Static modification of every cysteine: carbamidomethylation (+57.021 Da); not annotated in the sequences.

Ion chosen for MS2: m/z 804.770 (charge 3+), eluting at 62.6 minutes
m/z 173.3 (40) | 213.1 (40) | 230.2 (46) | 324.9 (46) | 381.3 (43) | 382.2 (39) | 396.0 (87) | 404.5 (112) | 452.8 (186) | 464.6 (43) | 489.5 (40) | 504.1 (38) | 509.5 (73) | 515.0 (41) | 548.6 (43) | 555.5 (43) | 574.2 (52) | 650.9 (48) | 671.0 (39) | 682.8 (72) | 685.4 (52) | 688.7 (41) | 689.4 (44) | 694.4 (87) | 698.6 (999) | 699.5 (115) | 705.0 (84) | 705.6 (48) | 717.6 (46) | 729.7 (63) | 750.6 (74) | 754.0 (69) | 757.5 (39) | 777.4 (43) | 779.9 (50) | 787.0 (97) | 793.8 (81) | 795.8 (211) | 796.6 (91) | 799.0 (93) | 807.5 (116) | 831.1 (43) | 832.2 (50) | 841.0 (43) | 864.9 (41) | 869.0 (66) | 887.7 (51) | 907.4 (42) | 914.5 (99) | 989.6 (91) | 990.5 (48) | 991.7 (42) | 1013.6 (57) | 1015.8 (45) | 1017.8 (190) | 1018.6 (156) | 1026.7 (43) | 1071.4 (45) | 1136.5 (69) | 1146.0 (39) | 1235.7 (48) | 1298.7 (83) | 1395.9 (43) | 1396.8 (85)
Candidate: RGPAPTNLPIPPYAFESDTKIK
Confidence: 90%
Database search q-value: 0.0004
Source protein: Ubiquinol-cytochrome c reductase iron-sulfur subunit (petA, A0A1S1PAB1)
Residues: 151-172
Observed mass: 2411.288 Da
Residues whose order the peaks leave open: R1-N7, P12-D18, T19-K22
Peak annotations: 404.5 b8²⁺; 452.8 b9²⁺; 489.5 y4; 509.5 b10²⁺; 694.4 b7; 698.6 y12²⁺; 799.0 parent-H2O³⁺; 807.5 b8; 989.6 a10; 1017.8 b10; 1018.6 b10+i; 1298.7 y11; 1395.9 y12

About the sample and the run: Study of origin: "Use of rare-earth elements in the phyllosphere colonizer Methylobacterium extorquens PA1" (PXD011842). The sample derives from Methylorubrum extorquens PA1. The study examines how rare-earth elements such as La3+ regulate methanol dehydrogenases and other proteins in the phyllosphere bacterium Methylobacterium extorquens PA1. Proteomes of bacteria recovered from Arabidopsis thaliana leaves (in planta) were compared with those of bacteria grown on plates, and La3+-regulated proteins were identified in defined media. Experimental condition: strain: PA1; material: bacterial cells; setting: in planta (Arabidopsis thaliana phyllosphere). Digested with trypsin. Spectra from Orbitrap Fusion, fragmentation method HCD. Fragments were measured at unit resolution, so match them within 0.5 m/z.